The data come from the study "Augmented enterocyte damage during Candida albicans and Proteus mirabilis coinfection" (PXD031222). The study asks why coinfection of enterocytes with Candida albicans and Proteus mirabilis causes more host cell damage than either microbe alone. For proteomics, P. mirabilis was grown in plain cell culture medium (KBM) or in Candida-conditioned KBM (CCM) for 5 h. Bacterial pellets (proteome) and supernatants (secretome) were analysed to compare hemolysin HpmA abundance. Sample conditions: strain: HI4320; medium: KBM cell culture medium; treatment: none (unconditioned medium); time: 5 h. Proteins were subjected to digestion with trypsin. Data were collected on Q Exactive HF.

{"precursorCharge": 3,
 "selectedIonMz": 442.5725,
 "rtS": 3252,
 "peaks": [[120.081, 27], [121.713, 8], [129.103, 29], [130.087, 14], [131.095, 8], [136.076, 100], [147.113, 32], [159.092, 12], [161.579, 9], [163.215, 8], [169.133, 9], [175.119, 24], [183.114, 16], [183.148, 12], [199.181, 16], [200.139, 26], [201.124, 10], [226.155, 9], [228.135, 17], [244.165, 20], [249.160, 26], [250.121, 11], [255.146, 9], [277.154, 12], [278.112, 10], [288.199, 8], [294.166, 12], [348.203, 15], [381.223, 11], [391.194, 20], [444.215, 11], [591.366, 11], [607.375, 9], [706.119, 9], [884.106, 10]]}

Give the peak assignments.
136.076: imm. Y, 147.113: y1, 129.103: y1-H2O, 249.160: a2, 200.139: int. NL-CO, 391.194: b3, 244.165: y2, 228.135: int. NL, 348.203: int. PIH, 130.087: y1-NH3, 277.154: b2, 381.223: y3, 591.366: y5, 278.112: int. YN, 226.155: y2-H2O

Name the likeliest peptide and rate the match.
#1 LYNLC(+57.02)APIHPK, 99%

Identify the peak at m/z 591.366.
The peak at m/z 591.366 belongs to y5, i.e. the last 5 residues (PIHPK), charge 1+.

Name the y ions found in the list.
y1, y2, y3 and y5.

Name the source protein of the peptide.
Exported protein (PMI0667, B4ET06, Proteus mirabilis), residues 209 to 219.

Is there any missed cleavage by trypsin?
It has none.